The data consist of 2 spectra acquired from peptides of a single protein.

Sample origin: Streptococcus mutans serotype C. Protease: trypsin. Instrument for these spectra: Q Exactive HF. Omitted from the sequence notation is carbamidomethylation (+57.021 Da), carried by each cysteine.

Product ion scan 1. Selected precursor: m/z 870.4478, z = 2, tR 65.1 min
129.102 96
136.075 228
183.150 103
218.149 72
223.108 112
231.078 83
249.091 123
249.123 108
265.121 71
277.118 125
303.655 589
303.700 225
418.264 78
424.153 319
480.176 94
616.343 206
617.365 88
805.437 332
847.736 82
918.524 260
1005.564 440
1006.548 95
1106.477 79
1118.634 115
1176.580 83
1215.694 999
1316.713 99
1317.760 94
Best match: FEM[+15.9949]TPISLSTAQTVAK
How sure: secure
Marked peaks: 129.102 -> y1-H2O | 218.149 -> y2 | 231.078 -> int M[+15.9949]T-H2O | 249.091 -> int M[+15.9949]T | 249.123 -> a2 | 277.118 -> b2 | 418.264 -> y4 | 424.153 -> b3 | 617.365 -> y6 | 805.437 -> y8 | 918.524 -> y9 | 1005.564 -> y10 | 1118.634 -> y11 | 1215.694 -> y12

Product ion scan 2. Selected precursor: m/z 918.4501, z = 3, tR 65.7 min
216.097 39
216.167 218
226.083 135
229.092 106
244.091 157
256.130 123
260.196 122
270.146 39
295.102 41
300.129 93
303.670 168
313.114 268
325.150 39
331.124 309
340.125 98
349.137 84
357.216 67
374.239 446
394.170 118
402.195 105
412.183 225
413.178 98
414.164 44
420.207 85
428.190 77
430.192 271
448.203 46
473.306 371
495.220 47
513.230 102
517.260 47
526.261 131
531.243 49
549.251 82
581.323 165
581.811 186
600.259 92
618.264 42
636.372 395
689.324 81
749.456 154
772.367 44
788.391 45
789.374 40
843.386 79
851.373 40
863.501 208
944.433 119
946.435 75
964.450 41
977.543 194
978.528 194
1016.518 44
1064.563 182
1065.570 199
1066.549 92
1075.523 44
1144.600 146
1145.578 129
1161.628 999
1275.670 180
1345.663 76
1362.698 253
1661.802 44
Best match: SSSSVTSSQLQNNASNPSNNLYVNLK
How sure: secure
Marked peaks: 216.097 -> int SQ | 229.092 -> int NN | 244.091 -> b3-H2O | 260.196 -> y2 | 300.129 -> int NNA | 331.124 -> b4-H2O | 349.137 -> b4 | 357.216 -> y3-NH3 | 374.239 -> y3 | 413.178 -> int NPSN | 420.207 -> a5 | 428.190 -> int QNNA | 430.192 -> b5-H2O | 448.203 -> b5 | 473.306 -> y4 | 526.261 -> int PSNNL | 531.243 -> b6-H2O | 549.251 -> b6 | 581.323 -> y10 2+ | 618.264 -> b7-H2O | 636.372 -> y5 | 689.324 -> int PSNNLY | 749.456 -> y6 | 851.373 -> b9 | 863.501 -> y7 | 946.435 -> b10-H2O | 964.450 -> b10 | 977.543 -> y8 | 1064.563 -> y9 | 1065.570 -> y9 isotope | 1144.600 -> y10-NH3 | 1161.628 -> y10 | 1275.670 -> y11 | 1345.663 -> y12-NH3 | 1362.698 -> y12 | 1661.802 -> y15

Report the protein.
ABC transporter permease (IGS65_002785, A0AAX1K4W8).

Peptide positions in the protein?
FEMTPISLSTAQTVAK (86-101), SSSSVTSSQLQNNASNPSNNLYVNLK (237-262).

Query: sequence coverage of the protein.
The coverage comes to 42 of 502 residues, or 8%.